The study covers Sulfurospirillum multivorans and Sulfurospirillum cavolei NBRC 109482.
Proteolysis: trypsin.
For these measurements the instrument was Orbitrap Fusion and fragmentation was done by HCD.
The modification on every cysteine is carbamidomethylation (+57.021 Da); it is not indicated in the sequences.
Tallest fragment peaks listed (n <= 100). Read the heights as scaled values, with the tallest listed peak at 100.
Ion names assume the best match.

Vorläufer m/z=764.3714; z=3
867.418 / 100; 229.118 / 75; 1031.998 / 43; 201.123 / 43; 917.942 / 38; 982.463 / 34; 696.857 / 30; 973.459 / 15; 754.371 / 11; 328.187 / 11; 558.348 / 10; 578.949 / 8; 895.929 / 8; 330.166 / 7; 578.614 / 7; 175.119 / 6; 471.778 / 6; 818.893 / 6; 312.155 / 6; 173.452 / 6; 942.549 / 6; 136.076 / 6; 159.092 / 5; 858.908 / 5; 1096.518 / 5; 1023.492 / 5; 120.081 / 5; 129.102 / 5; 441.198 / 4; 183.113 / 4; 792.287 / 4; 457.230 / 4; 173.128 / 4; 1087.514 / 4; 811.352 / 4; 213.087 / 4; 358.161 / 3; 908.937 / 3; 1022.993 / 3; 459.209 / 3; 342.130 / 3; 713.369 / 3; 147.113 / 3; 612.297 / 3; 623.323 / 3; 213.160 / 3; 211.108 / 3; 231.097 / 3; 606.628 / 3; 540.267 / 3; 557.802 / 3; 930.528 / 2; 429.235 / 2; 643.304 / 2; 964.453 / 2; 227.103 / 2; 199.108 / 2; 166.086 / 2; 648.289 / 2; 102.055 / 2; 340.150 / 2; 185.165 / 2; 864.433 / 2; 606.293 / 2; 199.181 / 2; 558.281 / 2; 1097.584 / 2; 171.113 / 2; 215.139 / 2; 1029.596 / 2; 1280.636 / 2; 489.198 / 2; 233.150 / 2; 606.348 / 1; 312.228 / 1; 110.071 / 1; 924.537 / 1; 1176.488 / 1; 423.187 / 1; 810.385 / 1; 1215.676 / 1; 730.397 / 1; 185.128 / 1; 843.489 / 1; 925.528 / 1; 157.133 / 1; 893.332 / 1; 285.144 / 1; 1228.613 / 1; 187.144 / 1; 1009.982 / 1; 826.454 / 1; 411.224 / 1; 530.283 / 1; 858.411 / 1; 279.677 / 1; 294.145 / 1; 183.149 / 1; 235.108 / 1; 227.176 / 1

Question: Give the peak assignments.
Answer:
  867.42 y15²⁺
  229.12 b2
  1032.00 y18²⁺
  201.12 a2
  917.94 y16²⁺
  982.46 y17²⁺
  696.86 y12²⁺
  973.46 y17-H2O²⁺
  754.37 y13²⁺
  328.19 b3
  558.35 y4
  330.17 int(VET)
  175.12 y1
  471.78 y8²⁺
  818.89 y14²⁺
  312.16 int(VET-H2O)
  942.55 y8
  858.91 y15-NH3²⁺
  1096.52 y19²⁺
  1023.49 y18-NH3²⁺
  120.08 immonium F
  457.23 b4
  1087.51 y19-H2O²⁺
  213.09 int(ET-H2O)
  358.16 int(EVE)
  908.94 y16-H2O²⁺
  1022.99 y18-H2O²⁺
  459.21 int(EVET)
  342.13 int(PED)
  713.37 y6-NH3
  623.32 y11²⁺
  213.16 int(VI)
  211.11 b2-H2O
  231.10 int(ET)
  540.27 b5-H2O
  557.80 y10²⁺
  429.24 a4
  227.10 int(PE)
  199.11 int(TP)
  102.06 immonium E
  340.15 int(EVE-H2O)
  185.17 int(VI-CO)
  558.28 b5
  171.11 int(IG)
  489.20 int(PEDF)
  924.54 y8-H2O
  810.39 y14-NH3²⁺
  730.40 y6
  925.53 y8-NH3
  1228.61 y11-NH3
  826.45 y7-NH3
  530.28 a5
  858.41 y15-H2O²⁺
  279.68 y4²⁺

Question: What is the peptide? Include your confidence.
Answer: VEVETPEDFMGDVIGDLNRR (confidence 99%)

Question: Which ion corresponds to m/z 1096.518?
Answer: The identity of the m/z 1096.518 peak is y19²⁺: the last 19 residues (EVETPEDFMGDVIGDLNRR), charge 2+.